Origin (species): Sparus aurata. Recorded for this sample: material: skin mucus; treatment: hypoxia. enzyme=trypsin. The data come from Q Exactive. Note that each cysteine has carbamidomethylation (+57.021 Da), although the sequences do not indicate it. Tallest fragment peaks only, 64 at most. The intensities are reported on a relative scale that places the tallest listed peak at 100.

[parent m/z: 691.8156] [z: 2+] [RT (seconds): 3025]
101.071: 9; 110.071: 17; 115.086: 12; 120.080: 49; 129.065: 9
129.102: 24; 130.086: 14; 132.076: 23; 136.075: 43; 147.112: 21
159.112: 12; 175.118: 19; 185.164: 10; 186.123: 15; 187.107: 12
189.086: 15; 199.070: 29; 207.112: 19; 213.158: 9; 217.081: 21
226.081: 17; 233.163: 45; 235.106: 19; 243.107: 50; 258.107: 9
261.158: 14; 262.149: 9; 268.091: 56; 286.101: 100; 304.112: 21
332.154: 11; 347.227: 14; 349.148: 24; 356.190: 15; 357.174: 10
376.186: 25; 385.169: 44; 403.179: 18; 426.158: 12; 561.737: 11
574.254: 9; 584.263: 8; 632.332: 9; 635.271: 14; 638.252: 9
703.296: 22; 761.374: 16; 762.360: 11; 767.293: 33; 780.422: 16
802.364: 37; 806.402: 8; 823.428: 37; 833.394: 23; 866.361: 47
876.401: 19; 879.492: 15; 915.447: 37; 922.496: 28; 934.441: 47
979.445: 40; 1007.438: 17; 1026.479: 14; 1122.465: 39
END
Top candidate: LFDMDEEERAK
Confidence: very strong, 99%
Theoretical neutral mass: 1381.6184 Da
Share of listed intensity explained: 22%
Backbone bonds with an ion: 7 of 10
Source protein: Obg-like ATPase 1 (LOC115597645, A0A671YQK5)
Location: 270-280
Protein's organism: Sparus aurata
Measured neutral mass: 1381.617 Da
Order taken from the database: E7-A10
Fragment annotation:
* 120.080 = imm. F
* 129.102 = y1-H2O
* 130.086 = y1-NH3
* 147.112 = y1
* 233.163 = a2
* 261.158 = b2
* 376.186 = b3
* 561.737 = y9++
* 632.332 = y5
* 635.271 = y10++
* 761.374 = y6
* 876.401 = y7
* 1007.438 = y8
* 1122.465 = y9